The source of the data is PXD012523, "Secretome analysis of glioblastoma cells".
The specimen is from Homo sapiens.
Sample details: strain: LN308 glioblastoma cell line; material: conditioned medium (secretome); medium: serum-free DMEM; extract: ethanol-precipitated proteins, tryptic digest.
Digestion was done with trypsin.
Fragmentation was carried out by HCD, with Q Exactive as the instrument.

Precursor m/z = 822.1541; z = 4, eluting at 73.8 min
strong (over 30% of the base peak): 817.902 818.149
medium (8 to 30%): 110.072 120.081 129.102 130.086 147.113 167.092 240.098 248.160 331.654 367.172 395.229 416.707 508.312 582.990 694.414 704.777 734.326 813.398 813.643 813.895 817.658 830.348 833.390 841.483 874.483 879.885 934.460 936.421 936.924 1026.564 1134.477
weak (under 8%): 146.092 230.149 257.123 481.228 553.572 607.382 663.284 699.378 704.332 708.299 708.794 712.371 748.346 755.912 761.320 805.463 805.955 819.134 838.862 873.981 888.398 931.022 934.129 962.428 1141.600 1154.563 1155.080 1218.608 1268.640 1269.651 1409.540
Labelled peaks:
mz,ion
147.11,y1+
248.16,y2+
395.23,y3+
508.31,y4+
607.38,y5+
694.41,y6+
841.48,y7+
1026.56,y9+
1141.60,y10+
1269.65,y11+
699.38,y12++
755.91,y13++
873.98,y15++
582.99,y15+++
712.37,y18+++
1218.61,y21++
934.13,y24+++
257.12,b2+
838.86,b14++
888.40,b15++
129.10,y1-H2O+
130.09,y1-NH3+
230.15,y2-H2O+
240.10,b2-NH3+
663.28,b5-NH3+
331.65,b5-H2O++
734.33,b6-NH3+
367.17,b6-H2O++
833.39,b7-NH3+
416.71,b7-H2O++
962.43,b8-NH3+
481.23,b8-H2O++
1134.48,b10-NH3+
1409.54,b12-NH3+
704.78,b12-H2O++
761.32,b13-H2O++
830.35,b14-NH3++
879.89,b15-NH3++
936.42,b16-NH3++
817.66,p-H2O++++
817.90,p-NH3++++
110.07,immonium H
120.08,immonium F
818.15,p-NH3++++ M+1
874.48,y15++ M+1
934.46,y24+++ M+1
936.92,b16-NH3++ M+1
Assignment: QQTQH[Carbamidomethyl]AVEGDC[Carbamidomethyl]DIHVLKQDGQFSVLFTK (prob. 0.70); alternatively another sequence or form (prob. 0.30)
Observed mass: 3284.587 Da